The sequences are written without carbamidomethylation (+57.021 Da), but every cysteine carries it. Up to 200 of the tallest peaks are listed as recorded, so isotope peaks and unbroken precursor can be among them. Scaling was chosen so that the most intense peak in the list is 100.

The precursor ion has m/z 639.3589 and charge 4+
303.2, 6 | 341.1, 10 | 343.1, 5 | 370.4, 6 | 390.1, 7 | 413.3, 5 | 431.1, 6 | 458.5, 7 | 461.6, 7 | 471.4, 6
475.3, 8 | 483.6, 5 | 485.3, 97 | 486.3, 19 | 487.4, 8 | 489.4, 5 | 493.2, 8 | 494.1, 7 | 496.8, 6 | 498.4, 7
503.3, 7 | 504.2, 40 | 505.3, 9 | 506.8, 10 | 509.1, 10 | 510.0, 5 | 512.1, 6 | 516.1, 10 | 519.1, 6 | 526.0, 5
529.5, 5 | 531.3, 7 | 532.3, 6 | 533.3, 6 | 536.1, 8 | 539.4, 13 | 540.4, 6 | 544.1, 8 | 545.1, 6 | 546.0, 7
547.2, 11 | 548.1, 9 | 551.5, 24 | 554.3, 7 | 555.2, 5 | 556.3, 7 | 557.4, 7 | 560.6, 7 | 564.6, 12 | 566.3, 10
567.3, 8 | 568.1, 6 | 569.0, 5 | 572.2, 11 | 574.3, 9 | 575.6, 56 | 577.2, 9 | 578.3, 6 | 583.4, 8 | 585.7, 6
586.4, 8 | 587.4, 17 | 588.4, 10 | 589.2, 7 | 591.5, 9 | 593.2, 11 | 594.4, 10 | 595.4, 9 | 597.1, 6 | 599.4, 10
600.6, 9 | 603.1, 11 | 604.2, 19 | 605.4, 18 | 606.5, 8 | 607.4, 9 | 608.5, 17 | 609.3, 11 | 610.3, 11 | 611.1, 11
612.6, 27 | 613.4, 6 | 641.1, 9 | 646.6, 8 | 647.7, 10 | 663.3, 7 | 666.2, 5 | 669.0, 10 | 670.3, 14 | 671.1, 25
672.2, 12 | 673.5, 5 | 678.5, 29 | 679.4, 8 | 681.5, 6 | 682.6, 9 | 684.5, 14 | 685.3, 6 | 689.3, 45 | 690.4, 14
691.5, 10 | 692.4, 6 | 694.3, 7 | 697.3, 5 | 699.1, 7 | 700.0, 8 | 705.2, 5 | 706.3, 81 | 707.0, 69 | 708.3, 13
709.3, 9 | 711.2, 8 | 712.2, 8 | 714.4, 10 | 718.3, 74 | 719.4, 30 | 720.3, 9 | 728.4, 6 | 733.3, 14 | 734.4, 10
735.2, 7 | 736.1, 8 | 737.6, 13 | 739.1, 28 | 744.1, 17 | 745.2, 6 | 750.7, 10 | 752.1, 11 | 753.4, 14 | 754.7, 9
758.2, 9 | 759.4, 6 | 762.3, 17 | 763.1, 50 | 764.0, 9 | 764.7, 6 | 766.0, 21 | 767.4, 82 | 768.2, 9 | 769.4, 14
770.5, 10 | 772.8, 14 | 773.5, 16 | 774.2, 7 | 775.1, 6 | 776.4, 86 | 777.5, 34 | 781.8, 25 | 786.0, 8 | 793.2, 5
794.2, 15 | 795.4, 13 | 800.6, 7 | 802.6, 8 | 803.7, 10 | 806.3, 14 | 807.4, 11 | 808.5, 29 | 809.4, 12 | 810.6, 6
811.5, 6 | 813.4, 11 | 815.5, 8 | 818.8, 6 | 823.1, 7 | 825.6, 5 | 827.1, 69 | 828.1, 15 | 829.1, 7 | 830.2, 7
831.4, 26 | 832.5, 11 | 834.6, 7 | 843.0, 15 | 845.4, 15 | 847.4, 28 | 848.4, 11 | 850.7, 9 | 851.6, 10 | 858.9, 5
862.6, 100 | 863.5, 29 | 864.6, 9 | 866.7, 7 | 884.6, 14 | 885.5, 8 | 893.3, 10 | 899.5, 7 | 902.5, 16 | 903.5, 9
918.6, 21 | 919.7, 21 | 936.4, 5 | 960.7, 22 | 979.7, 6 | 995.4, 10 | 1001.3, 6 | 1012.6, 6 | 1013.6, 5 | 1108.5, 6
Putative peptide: TK(+8.01)PVTGNLR(+10.01)PEEALQALTIYEGK(+8.01) - secure, 99%
Modifications: a heavy SILAC label on K2, a heavy SILAC label on R9 and a heavy SILAC label on K23
Theoretical neutral mass: 2553.4013 Da
Precursor mass error: +2.0 ppm
Explained intensity: 24%
Cleavages seen: 7 of 22
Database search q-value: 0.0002
Protein match: Cytoplasmic dynein 1 heavy chain 1 (DYNC1H1, Q14204)
Protein positions: 1264-1286
Stretches of unproven order: T1-E12, A13-L14, T18-I19, E21-K23
Fragment annotation: 341.1 is y3 +EGK(+8.01), 504.2 is y4 +Y, 718.3 is y6 +TI, 831.4 is y7 +L, 902.5 is y8 +A, 671.1 is b12^2, 763.1 is b14^2 +AL, 827.1 is b15^2 +Q, 862.6 is b16^2 +A, 575.6 is b16^3, 689.3 is b7-NH3, 706.3 is b7 or b13^2, 505.3 is y4+i, 690.4 is b7-NH3+i, 719.4 is y6+i, 832.5 is y7+i, 903.5 is y8+i

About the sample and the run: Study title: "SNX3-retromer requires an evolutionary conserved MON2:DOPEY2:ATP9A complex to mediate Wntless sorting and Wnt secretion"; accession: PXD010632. Source species: Homo sapiens. Conditions of this sample: strain: RPE-1; material: cell lysate; extract: GFP nanotrap immunoprecipitation; silac channels: GFP (light), GFP-SNX3 (medium), GFP-SNX12 (heavy). The protease used was trypsin. Note that the data were acquired on LTQ Orbitrap Velos with CID fragmentation. Low-resolution MS/MS; allow 0.5 m/z on fragment masses.